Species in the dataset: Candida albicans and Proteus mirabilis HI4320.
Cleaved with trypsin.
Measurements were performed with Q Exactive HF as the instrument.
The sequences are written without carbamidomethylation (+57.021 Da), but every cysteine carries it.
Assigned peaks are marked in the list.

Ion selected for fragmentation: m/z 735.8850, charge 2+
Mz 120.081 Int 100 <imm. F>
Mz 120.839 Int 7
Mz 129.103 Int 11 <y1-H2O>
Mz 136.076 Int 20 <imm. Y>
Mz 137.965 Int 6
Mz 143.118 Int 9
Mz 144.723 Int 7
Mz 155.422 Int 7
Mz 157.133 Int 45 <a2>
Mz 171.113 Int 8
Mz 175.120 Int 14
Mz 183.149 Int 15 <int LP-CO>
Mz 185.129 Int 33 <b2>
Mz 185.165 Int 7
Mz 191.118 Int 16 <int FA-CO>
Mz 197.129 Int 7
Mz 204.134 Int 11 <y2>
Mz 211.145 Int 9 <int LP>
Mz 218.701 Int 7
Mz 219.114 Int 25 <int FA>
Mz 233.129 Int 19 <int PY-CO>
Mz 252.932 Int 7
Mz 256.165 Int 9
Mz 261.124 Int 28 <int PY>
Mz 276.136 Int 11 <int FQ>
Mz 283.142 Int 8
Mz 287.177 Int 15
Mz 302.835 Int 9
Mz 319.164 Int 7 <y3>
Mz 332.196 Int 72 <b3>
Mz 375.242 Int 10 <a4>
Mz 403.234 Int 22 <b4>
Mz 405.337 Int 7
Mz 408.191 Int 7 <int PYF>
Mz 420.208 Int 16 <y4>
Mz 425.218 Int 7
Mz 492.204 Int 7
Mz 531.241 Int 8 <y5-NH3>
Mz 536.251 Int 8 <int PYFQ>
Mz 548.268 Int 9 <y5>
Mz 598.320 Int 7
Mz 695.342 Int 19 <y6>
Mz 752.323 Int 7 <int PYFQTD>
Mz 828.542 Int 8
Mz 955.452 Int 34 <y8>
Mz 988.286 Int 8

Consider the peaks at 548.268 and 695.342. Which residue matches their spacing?
The peaks are 147.074 apart, matching phenylalanine (F) with residue mass 147.068.

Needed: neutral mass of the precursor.
Subtract 1.00728 from the m/z and multiply the result by 2: 1469.755 Da.

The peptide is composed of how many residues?
13 residues.

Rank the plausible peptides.
AIFALPYFQTDGK, probability 99%

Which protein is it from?
Periplasmic chaperone PpiD (ppiD, B4EU57, Proteus mirabilis), residues 120 to 132.

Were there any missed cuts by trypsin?
No missed sites.